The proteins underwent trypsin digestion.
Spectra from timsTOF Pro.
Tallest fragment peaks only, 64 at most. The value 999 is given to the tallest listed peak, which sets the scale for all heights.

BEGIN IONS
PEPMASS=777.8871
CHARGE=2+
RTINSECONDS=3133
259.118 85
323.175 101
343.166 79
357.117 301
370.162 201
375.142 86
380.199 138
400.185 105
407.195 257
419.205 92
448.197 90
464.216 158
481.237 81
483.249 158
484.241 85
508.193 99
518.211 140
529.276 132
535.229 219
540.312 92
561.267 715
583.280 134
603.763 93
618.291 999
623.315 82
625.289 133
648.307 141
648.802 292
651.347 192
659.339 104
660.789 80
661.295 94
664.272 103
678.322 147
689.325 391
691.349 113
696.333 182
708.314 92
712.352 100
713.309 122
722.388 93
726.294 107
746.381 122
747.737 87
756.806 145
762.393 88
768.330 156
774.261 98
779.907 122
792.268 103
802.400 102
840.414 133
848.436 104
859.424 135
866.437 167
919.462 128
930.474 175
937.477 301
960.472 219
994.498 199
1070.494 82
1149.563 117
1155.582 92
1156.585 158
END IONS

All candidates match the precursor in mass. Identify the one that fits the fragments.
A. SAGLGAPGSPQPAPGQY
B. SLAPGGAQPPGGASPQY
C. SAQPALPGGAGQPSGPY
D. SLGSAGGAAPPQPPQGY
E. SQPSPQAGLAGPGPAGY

E: SQPSPQAGLAGPGPAGY.

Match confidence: 0.99
What each peak is: int. PGPA 323.175; b4 400.185; y4 407.195; y5 464.216; y6 561.267; y7 618.291; b6 625.289; b7-H2O 678.322; y8 689.325; b7 696.333; y9 802.400; b9-H2O 848.436; y10 859.424; b9 866.437; b10-H2O 919.462; y11 930.474; b10 937.477; b11 994.498; y13 1155.582